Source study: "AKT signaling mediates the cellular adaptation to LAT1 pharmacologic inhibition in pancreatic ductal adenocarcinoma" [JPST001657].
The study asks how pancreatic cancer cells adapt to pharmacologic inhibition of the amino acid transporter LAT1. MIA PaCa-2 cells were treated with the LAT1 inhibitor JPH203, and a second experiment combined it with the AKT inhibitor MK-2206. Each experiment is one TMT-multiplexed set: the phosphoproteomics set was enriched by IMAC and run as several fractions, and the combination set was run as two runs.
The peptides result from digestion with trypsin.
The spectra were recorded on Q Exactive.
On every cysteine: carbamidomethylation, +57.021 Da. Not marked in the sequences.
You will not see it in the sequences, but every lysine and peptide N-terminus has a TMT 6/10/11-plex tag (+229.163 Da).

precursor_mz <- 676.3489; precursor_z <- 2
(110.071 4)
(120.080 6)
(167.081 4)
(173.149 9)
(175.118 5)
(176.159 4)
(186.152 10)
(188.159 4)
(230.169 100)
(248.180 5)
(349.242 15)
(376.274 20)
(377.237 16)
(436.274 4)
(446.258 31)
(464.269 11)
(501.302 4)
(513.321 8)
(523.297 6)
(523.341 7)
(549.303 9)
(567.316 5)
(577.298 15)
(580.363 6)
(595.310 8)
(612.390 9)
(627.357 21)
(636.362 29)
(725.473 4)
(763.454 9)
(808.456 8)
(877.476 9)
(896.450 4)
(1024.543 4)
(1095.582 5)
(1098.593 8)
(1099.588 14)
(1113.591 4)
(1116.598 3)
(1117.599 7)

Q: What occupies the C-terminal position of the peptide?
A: Lysine, written K.

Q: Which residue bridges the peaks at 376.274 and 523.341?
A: Observed difference: 147.067. Matching residue: phenylalanine (F). Residue mass: 147.068.

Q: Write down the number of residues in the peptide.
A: It has 7 residues.

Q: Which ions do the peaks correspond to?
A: y1 +K = 376.27; y2 +F = 523.34; y3 +G = 580.36; y5 +MP = 808.46; b1 +F = 377.24; y6-98 = 877.48; b2-98 = 446.26; b3-98 = 577.30; a1 = 349.24; precursor-98(2+) = 627.36; F immonium = 120.08; tag ion = 230.17

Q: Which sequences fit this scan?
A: FS[Phospho]MPGFK
Estimated probability: 99%

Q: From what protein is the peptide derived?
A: Neuroblast differentiation-associated protein AHNAK (AHNAK, Q09666), residues 885 to 891.

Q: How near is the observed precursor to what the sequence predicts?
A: m/z (calc) = 676.3479; error = +1.4 ppm.

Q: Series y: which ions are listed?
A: y1, y2, y3 and y5.

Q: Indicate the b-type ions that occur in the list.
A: b1.